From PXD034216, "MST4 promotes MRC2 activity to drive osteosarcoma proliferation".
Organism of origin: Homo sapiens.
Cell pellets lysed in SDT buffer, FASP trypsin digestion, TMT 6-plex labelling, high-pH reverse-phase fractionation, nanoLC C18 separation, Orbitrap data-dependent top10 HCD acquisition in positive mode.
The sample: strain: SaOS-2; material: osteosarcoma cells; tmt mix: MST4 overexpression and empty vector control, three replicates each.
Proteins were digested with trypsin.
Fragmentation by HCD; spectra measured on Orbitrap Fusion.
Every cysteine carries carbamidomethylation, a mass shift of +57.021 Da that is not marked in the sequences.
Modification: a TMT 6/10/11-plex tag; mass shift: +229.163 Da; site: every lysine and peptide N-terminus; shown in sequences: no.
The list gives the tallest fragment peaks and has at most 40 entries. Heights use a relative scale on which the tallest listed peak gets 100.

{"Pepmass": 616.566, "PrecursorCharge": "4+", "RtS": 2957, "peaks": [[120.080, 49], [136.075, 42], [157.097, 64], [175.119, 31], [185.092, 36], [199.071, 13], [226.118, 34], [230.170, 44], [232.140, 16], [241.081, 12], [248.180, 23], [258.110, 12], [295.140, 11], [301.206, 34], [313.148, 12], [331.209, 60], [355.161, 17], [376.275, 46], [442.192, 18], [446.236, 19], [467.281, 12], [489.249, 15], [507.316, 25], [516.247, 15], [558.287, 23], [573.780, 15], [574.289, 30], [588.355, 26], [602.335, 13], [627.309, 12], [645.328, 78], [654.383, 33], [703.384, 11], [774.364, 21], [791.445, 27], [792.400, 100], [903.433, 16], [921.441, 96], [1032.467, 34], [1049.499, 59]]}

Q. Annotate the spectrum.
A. 376.275 = y1, 507.316 = y2, 654.383 = y3, 791.445 = y4, 301.206 = b1, 558.287 = b3, 645.328 = b4, 774.364 = b5, 627.309 = b4-H2O, 120.080 = immonium F, 230.170 = tag ion

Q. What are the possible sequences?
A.
1. APCSESQEELALQHFMK (very high)

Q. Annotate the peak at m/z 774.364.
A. m/z 774.364 represents b5, namely the first 5 residues (APCSE), charge 1+.